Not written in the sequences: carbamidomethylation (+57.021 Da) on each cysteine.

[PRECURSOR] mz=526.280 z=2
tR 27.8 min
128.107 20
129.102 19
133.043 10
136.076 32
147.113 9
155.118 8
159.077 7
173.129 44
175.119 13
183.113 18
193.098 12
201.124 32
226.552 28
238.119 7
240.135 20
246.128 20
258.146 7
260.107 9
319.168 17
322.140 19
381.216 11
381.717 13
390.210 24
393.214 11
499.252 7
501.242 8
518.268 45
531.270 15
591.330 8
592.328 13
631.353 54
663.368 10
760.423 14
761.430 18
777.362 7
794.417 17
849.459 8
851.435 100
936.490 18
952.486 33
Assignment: VTGYLQASGR (0.99)
Formula: C45H74N14O15
Calculated monoisotopic mass: 1050.5458 Da
Cleavages seen: 7 of 9
Taxon: Fervidobacterium changbaicum
Specificity: one end was not made by the enzyme
Assigned peaks:
128.107 20 = ?
129.102 19 = ?
133.043 10 = ?
136.076 32 = Imm-Y
147.113 9 = ?
155.118 8 = ?
159.077 7 = TG internal
173.129 44 = a2
175.119 13 = y1
183.113 18 = b2-H2O
193.098 12 = ?
201.124 32 = b2
226.552 28 = ?
238.119 7 = ?
240.135 20 = b3-H2O
246.128 20 = ?
258.146 7 = b3
260.107 9 = ?
319.168 17 = ?
322.140 19 = TGY internal
381.216 11 = ?
381.717 13 = ?
390.210 24 = y4
393.214 11 = ?
499.252 7 = ?
501.242 8 = y5-NH3
518.268 45 = y5
531.270 15 = ?
591.330 8 = ?
592.328 13 = ?
631.353 54 = y6
663.368 10 = ?
760.423 14 = ?
761.430 18 = ?
777.362 7 = ?
794.417 17 = y7
849.459 8 = ?
851.435 100 = y8
936.490 18 = ?
952.486 33 = y9

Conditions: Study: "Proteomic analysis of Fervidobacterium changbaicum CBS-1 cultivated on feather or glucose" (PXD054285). Derived from Fervidobacterium changbaicum. The digesting enzyme was trypsin. Analysis was carried out on Orbitrap Exploris 480.